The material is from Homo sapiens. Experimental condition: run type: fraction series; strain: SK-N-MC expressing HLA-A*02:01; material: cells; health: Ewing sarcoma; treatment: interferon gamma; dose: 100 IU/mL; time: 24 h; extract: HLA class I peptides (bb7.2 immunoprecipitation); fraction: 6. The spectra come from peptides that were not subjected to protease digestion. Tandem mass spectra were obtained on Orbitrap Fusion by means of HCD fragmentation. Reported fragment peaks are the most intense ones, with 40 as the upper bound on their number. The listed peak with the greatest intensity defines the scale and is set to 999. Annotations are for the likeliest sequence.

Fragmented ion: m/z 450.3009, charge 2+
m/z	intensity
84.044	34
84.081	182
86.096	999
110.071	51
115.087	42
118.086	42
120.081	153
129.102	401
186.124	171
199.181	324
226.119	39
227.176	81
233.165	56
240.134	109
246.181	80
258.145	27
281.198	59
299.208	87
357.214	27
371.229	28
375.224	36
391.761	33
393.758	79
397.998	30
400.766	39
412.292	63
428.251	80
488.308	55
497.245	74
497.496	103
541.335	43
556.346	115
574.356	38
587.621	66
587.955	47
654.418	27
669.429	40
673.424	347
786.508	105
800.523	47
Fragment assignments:
* 118.09 = y1 +V
* 246.18 = y2 +K
* 375.22 = y3 +E
* 488.31 = y4 +I
* 673.42 = y6 +GK
* 786.51 = y7 +L
* 393.76 = y7++
* 227.18 = b2 +LL
* 412.29 = b4 +GK
* 654.42 = b6 +IE
* 391.76 = b7++ +K
* 357.21 = y3-H2O
* 199.18 = a2
* 186.12 = internal-GK
* 240.13 = internal-EK-H2O
* 258.15 = internal-EK
* 299.21 = internal-LGK
* 371.23 = internal-KIE
* 428.25 = internal-GKIE
* 84.04 = Imm-E-H2O
* 84.08 = Imm-K-NH3
* 86.10 = Imm-L/I
Shortlist:
#1 LLGKIEKV [likely]
#2 VKALLEKV [unlikely]
More than one sequence is compatible with the scan.